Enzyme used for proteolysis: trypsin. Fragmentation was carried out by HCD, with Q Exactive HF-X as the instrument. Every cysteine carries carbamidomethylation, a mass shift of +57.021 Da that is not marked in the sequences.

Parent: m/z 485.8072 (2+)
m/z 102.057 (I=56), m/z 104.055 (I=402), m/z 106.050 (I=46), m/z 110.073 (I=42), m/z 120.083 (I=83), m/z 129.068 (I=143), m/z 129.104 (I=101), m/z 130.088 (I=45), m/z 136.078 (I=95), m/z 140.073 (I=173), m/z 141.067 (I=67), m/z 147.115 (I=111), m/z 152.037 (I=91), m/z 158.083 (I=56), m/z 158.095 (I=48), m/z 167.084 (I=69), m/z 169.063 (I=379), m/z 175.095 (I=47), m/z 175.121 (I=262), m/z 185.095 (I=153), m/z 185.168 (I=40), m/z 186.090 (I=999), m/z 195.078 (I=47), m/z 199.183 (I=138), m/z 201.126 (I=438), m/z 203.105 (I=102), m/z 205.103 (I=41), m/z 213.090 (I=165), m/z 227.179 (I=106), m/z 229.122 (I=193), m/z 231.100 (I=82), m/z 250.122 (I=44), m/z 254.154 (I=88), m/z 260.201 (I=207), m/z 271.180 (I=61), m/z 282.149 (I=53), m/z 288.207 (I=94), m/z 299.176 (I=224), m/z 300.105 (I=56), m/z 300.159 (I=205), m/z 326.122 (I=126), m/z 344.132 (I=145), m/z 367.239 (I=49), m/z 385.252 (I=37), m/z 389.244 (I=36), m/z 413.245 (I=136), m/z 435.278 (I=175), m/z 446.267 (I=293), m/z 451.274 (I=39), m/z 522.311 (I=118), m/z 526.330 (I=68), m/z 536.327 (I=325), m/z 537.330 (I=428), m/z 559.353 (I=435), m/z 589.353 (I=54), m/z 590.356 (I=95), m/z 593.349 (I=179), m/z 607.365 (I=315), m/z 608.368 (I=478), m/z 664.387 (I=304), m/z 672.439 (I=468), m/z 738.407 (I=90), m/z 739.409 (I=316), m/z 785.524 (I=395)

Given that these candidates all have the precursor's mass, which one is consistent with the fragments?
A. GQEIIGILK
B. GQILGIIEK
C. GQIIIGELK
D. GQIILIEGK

Result: C, GQIIIGELK.

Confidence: 99%
Peak assignments:
147.12	y1 +K
260.20	y2 +L
389.24	y3 +E
446.27	y4 +G
559.35	y5 +I
672.44	y6 +I
785.52	y7 +I
186.09	b2 +GQ
299.18	b3 +I
129.10	y1-H2O
130.09	y1-NH3
169.06	b2-NH3
282.15	b3-NH3
158.10	a2
271.18	a3
300.16	internal-IGE
413.25	internal-IIGE
102.06	E immonium